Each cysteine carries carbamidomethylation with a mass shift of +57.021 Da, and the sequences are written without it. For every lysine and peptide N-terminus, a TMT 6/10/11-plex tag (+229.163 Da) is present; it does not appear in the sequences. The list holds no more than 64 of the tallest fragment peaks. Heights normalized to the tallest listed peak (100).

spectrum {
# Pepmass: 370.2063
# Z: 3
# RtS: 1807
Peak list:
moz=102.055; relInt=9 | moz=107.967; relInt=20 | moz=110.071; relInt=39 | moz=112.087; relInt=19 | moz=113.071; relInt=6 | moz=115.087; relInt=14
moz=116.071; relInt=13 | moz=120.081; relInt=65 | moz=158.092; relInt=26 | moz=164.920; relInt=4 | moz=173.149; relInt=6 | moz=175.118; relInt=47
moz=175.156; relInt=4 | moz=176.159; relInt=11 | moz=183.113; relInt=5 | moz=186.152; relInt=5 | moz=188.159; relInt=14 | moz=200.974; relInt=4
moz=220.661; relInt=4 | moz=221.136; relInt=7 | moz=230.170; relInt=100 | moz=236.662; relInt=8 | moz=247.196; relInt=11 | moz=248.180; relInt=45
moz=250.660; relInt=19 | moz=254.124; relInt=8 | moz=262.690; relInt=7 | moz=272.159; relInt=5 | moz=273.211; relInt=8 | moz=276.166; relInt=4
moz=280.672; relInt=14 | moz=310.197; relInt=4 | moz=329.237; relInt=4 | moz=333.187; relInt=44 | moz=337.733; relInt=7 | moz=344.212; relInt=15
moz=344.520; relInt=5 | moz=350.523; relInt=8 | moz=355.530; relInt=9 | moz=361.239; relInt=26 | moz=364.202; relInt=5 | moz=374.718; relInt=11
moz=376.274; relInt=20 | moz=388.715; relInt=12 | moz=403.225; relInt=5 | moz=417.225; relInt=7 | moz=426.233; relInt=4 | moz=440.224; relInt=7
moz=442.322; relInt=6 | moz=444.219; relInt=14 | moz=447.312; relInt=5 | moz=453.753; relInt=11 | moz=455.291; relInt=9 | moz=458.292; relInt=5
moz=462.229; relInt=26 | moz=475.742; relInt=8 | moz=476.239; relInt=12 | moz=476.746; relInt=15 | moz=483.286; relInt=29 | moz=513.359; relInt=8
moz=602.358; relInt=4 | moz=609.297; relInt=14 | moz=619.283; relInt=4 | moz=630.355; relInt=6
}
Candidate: NRFEGTR - 0.99
Mods: only the fixed ones
Monoisotopic mass: 1107.5988 Da
Mass error: -1.6 ppm
Intensity explained: 50%
Cleavages seen: 6 of 6
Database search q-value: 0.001
Neutral mass: 1107.597 Da
Matched peaks:
175.118 y1
276.166 y2
333.187 y3
462.229 y4
609.297 y5
344.212 b1
250.660 b2 2+
388.715 b4 2+
417.225 b5 2+
158.092 y1-NH3
444.219 y4-H2O
483.286 b2-NH3
630.355 b3-NH3
364.202 parent-H2O 3+
102.055 imm(E)
112.087 imm(R-NH3)
120.081 imm(F)
230.170 whole tag

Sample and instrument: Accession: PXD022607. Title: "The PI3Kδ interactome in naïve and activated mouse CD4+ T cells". Species sampled: Mus musculus. Experimental condition: material: CD4+ T cell blasts; extract: streptavidin affinity purification; mixed: p110δ-AviTag vs control pull-down, unstimulated vs TCR-stimulated. Enzyme used for proteolysis: trypsin. Setup: Q Exactive Plus, HCD.